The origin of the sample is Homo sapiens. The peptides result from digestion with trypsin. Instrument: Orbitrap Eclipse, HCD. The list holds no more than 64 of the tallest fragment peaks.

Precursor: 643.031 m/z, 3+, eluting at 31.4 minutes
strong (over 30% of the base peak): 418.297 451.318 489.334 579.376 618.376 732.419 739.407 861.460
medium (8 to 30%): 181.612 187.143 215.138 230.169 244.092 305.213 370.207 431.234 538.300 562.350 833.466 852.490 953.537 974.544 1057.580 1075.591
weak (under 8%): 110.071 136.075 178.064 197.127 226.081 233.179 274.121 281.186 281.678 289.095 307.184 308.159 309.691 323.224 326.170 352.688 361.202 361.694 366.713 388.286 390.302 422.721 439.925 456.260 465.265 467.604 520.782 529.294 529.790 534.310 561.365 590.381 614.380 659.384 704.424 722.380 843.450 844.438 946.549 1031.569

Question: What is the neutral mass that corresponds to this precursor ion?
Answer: 1926.071 Da, i.e. (m/z − 1.00728) × 3.

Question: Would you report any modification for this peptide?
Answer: Yes. The peptide carries the following: a TMTpro tag on the N-terminus, carbamidomethylation on C9 and a TMTpro tag on K11.

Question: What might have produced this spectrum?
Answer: {"(tmtpro)-LAENEITLC(cam)QK(tmtpro)": "99%"}

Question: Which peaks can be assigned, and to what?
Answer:
m/z 187.14: int IT-CO
m/z 197.13: int IT-H2O
m/z 215.14: int IT
m/z 226.08: int EN-H2O
m/z 244.09: int EN
m/z 274.12: int LC(cam)
m/z 281.68: y2-NH3^2
m/z 289.10: int C(cam)Q
m/z 305.21: tag ion
m/z 361.69: y3-NH3^2
m/z 370.21: y3^2
m/z 390.30: a1
m/z 418.30: b1
m/z 451.32: y1
m/z 489.33: b2
m/z 561.37: y2-H2O
m/z 562.35: y2-NH3
m/z 579.38: y2
m/z 590.38: a3
m/z 618.38: b3
m/z 704.42: a4
m/z 722.38: y3-NH3
m/z 732.42: b4
m/z 739.41: y3
m/z 833.47: a5
m/z 843.45: b5-H2O
m/z 844.44: b5-NH3
m/z 852.49: y4
m/z 861.46: b5
m/z 946.55: a6
m/z 953.54: y5
m/z 974.54: b6
m/z 1057.58: b7-H2O
m/z 1075.59: b7

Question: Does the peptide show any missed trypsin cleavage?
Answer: Missed cleavages: none.

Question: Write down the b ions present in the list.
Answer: b1, b2, b3, b4, b5, b6 and b7.